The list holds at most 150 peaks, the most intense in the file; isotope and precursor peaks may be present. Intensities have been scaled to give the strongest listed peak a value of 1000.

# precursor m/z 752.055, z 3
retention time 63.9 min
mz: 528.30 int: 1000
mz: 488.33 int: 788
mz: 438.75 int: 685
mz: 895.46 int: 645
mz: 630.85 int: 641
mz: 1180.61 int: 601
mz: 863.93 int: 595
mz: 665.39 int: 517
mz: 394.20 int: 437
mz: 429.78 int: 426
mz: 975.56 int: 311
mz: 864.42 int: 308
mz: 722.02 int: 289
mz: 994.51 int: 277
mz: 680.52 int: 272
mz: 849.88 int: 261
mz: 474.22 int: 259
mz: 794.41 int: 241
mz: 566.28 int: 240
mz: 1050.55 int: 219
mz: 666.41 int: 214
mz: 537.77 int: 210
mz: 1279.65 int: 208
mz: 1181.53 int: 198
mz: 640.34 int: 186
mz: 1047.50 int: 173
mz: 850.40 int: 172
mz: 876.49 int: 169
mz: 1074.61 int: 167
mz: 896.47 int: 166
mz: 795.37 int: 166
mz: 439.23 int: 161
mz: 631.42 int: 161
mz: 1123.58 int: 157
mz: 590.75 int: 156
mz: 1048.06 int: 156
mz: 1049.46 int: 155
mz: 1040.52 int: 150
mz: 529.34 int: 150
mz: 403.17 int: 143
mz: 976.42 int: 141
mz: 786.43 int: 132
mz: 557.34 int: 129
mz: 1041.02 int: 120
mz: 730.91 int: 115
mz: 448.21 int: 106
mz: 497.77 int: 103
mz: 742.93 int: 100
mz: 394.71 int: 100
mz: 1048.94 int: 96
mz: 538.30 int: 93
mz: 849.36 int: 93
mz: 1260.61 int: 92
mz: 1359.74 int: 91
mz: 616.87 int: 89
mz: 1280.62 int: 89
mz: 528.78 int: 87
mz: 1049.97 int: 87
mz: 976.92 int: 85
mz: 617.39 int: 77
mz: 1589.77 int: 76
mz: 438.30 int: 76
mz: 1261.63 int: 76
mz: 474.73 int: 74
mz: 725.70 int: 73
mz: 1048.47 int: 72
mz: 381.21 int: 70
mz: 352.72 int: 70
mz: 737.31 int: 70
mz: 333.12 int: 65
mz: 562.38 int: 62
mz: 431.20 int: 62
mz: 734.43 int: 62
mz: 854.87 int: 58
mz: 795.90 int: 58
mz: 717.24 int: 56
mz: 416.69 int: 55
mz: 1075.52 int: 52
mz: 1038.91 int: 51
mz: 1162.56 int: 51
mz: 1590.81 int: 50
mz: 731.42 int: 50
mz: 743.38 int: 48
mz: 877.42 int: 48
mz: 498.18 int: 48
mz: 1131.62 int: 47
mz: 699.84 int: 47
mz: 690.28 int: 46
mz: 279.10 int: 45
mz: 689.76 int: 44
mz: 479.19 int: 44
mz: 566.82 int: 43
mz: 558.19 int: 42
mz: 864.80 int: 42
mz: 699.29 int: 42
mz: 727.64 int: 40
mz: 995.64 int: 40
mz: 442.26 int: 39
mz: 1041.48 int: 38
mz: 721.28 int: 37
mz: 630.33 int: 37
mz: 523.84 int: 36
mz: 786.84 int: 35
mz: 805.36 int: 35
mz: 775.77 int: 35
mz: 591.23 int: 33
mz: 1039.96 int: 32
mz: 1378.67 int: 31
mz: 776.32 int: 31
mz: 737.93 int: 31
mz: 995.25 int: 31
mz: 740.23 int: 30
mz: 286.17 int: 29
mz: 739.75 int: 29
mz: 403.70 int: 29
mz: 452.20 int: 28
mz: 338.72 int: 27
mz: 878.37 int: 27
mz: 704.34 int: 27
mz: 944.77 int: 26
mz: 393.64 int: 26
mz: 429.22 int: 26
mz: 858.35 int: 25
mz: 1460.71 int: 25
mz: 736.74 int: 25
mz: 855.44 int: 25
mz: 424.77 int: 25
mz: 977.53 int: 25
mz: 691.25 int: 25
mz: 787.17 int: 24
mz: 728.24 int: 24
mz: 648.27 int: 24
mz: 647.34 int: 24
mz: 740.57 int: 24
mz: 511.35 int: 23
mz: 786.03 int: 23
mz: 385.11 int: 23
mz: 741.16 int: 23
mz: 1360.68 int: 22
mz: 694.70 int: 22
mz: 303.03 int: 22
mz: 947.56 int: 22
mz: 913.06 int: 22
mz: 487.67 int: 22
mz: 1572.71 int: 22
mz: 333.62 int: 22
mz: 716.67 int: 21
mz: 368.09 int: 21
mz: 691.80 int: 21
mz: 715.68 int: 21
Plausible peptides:
1. [TMTpro]-HDFTAVVGEVTEHPQQR 99%
Modified residues: a TMTpro tag on the N-terminus; Intensity explained: 65%; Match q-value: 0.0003; Protein's organism: Streptomyces formicae; Neutral mass: 2253.143 Da
Fragment assignments: y_3 = 431.20 | y_4 = 528.30 | y_5 = 665.39 | y_6 = 794.41 | y_7 = 895.46 | y_7 2+ = 448.21 | y_8 = 994.51 | y_8 2+ = 497.77 | y_9 = 1123.58 | y_9 2+ = 562.38 | y_10 = 1180.61 | y_10 2+ = 590.75 | y_10 3+ = 394.20 | y_11 = 1279.65 | y_11 2+ = 640.34 | y_12 = 1378.67 | y_15 2+ = 849.88 | b_1 = 442.26 | b_2 = 557.34 | b_3 = 704.34 | b_4 = 805.36 | b_4 2+ = 403.17 | b_5 = 876.49 | b_5 2+ = 438.75 | b_6 = 975.56 | b_6 2+ = 488.33 | b_7 = 1074.61 | b_7 2+ = 537.77 | b_8 = 1131.62 | b_8 2+ = 566.28 | b_9 = 1260.61 | b_9 2+ = 630.85 | b_10 = 1359.74 | b_10 2+ = 680.52 | b_11 = 1460.71 | b_11 2+ = 730.91 | b_12 = 1589.77 | b_13 2+ = 863.93 | b_15 2+ = 976.92 | b_16 2+ = 1040.52 | y_2-NH3 = 286.17 | y_5-H2O = 647.34 | b_11-H2O 2+ = 722.02 | b_12-H2O 2+ = 786.43 | b_2 isotope = 558.19 | y_5 isotope = 666.41 | y_7 isotope = 896.47 | b_6 isotope = 976.42 | b_7 isotope = 1075.52 | y_10 isotope = 1181.53 | y_11 isotope = 1280.62 | b_12 isotope = 1590.81

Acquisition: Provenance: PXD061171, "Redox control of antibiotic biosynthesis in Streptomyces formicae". This one is from Streptomyces formicae. Sample conditions: material: whole-cell biomass; medium: SFM agar; time: 5 days growth. Proteins were subjected to digestion with trypsin. These are CID spectra acquired on Orbitrap Eclipse. The fragment scans are low resolution (about ±0.5 m/z).